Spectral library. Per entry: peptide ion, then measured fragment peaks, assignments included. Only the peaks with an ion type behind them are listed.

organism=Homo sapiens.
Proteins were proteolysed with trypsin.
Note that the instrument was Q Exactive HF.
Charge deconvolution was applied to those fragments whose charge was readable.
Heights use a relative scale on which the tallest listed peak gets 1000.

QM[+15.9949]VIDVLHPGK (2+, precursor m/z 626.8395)
m/z:301.187 height:1000 id:y3;
m/z:259.075 height:706 id:b2-NH3;
m/z:204.135 height:384 id:y2;
m/z:147.113 height:372 id:y1;
m/z:420.232 height:295 id:y4-H2O;
m/z:465.245 height:285 id:int. DVLH;
m/z:585.273 height:241 id:b5-H2O;
m/z:470.248 height:201 id:b4-H2O;
m/z:358.143 height:193 id:b3-NH3;
m/z:328.186 height:180 id:int. VID;
m/z:186.124 height:179 id:y2-H2O;
m/z:187.108 height:158 id:y2-NH3;
m/z:878.507 height:153 id:y8;
m/z:357.157 height:153 id:b3-H2O;
m/z:350.219 height:149 id:int. VLH;
m/z:258.091 height:144 id:b2-H2O;
m/z:765.418 height:142 id:y7;
m/z:650.397 height:136 id:y6;
m/z:797.424 height:135 id:b7-H2O;
m/z:684.348 height:133 id:b6-H2O;
m/z:276.103 height:124 id:b2;
m/z:438.247 height:123 id:y4
ID confidence: very high, 99%

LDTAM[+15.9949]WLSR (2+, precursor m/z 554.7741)
m/z:816.439 height:1000 id:y7-CH4SO;
m/z:561.316 height:839 id:y4;
m/z:931.464 height:838 id:y8-CH4SO;
m/z:644.352 height:547 id:y5-CH4SO;
m/z:175.119 height:526 id:y1;
m/z:229.118 height:404 id:b2;
m/z:708.348 height:394 id:y5;
m/z:201.122 height:392 id:a2;
m/z:880.435 height:335 id:y7;
m/z:262.151 height:300 id:y2;
m/z:375.234 height:272 id:y3;
m/z:995.457 height:218 id:y8;
m/z:312.155 height:195 id:b3-H2O;
m/z:159.092 height:192 id:imm. W;
m/z:158.092 height:146 id:y1-NH3;
m/z:779.384 height:140 id:y6;
m/z:977.441 height:91 id:y8-H2O;
m/z:211.109 height:91 id:b2-H2O
ID confidence: very high, 99%

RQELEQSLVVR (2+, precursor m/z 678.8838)
m/z:670.371 height:1000 id:precursor-NH3++;
m/z:175.119 height:956 id:y1;
m/z:984.513 height:458 id:b8;
m/z:1182.638 height:430 id:b10;
m/z:1083.584 height:397 id:b9;
m/z:157.109 height:340 id:y1-H2O;
m/z:943.556 height:306 id:y8;
m/z:871.427 height:297 id:b7;
m/z:1055.581 height:269 id:y9-NH3;
m/z:1154.656 height:242 id:a10;
m/z:1200.665 height:239 id:y10;
m/z:158.093 height:204 id:y1-NH3;
m/z:1072.599 height:195 id:y9;
m/z:701.430 height:193 id:y6;
m/z:656.339 height:186 id:b5;
m/z:956.517 height:182 id:a8;
m/z:414.209 height:152 id:b3;
m/z:853.414 height:148 id:b7-H2O;
m/z:854.406 height:142 id:b7-NH3;
m/z:967.487 height:140 id:b8-NH3;
m/z:257.161 height:139 id:y2-NH3;
m/z:830.474 height:127 id:y7;
m/z:1066.552 height:102 id:b9-NH3;
m/z:669.877 height:100 id:precursor-H2O++;
m/z:268.141 height:99 id:b2-NH3;
m/z:784.394 height:81 id:b6;
m/z:436.216 height:78 id:b7++;
m/z:639.310 height:60 id:b5-NH3;
m/z:274.186 height:57 id:y2;
m/z:397.181 height:53 id:b3-NH3
ID confidence: very high, 99%